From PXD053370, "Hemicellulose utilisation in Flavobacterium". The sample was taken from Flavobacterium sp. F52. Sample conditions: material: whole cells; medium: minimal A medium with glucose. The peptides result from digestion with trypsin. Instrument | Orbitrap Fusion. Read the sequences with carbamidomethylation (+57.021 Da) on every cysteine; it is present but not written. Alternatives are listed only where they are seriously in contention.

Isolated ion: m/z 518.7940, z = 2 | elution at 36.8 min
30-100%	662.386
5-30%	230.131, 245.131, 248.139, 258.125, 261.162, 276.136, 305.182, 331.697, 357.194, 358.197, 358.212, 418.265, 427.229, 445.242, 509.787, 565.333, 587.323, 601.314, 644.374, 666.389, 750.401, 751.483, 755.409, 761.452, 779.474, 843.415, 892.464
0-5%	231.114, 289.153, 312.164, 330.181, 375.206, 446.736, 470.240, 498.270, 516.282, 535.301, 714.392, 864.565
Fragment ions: 248.139 (a2) | 258.125 (b2-H2O) | 276.136 (b2) | 305.182 (y3) | 331.697 (y6^2+) | 357.194 (b3-H2O) | 358.212 (internal PFI) | 375.206 (b3) | 418.265 (y4) | 445.242 (internal PFIS) | 509.787 (p-H2O^2+) | 516.282 (internal PFISA) | 565.333 (y5) | 601.314 (b5-H2O) | 644.374 (y6-H2O) | 662.386 (y6) | 714.392 (b6-H2O) | 761.452 (y7)
Candidate: QFVPFISAK - 99%
Molecular formula: C51H77N11O12 | Theoretical neutral mass: 1035.5753 Da | Explained intensity: 66% | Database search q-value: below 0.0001 | Observed mass: 1035.573 Da